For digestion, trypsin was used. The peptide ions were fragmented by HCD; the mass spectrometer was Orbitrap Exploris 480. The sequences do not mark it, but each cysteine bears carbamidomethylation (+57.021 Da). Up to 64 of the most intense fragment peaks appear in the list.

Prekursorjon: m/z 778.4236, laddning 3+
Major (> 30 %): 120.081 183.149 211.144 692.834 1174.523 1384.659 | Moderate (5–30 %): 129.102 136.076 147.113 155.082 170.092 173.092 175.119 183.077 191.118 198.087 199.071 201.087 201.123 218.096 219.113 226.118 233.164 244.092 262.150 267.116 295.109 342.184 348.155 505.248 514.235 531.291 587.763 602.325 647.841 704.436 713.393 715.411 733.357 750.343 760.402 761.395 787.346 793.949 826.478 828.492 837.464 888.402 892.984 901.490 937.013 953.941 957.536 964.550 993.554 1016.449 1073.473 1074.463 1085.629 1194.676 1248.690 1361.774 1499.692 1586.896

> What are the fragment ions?
175.119 is y1, 531.291 is y5, 602.325 is y6, 715.411 is y7, 828.492 is y8, 957.536 is y9, 1085.629 is y10, 1248.690 is y11, 1361.774 is y12, 1586.896 is y14, 793.949 is y14 2+, 837.464 is y15 2+, 901.490 is y16 2+, 937.013 is y17 2+, 993.554 is y18 2+, 201.087 is b2, 348.155 is b3, 183.077 is b2-H2O, 892.984 is b16-H2O 2+, 173.092 is a2, 120.081 is F immonium, 136.076 is Y immonium

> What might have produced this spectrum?
EAFLAQSPQLYKELLAGAVER
Estimated confidence: 0.99
Competing matches: nothing close
Looks chimeric with: AFPIMYLDPITGQTSWHDSR, charge 3, m/z 779.04; its peaks: 219.113 is b2, 262.150 is y2, 514.235 is y4, 787.346 is y6, 1016.449 is y8, 1073.473 is y9, 1174.523 is y10, 1384.659 is y12, 1499.692 is y13